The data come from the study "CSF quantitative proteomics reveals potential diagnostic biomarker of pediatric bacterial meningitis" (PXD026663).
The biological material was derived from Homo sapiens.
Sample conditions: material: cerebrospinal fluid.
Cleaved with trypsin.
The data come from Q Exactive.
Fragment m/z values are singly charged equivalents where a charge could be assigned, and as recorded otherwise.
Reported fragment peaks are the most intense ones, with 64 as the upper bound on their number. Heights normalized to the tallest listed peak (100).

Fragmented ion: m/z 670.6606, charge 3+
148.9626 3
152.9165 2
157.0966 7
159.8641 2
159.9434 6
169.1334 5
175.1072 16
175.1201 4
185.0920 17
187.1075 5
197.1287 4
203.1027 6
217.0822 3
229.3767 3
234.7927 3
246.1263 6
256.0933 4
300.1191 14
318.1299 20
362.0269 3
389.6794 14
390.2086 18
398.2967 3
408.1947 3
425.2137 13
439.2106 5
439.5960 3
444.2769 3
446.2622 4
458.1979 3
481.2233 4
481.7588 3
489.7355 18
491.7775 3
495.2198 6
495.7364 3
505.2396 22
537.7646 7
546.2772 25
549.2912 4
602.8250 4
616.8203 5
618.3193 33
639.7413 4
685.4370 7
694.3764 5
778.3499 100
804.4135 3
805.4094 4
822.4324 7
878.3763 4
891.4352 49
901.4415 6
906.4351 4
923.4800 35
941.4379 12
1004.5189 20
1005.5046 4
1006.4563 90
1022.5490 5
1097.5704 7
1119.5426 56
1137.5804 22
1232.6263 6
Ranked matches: not identified
Observed mass: 2008.960 Da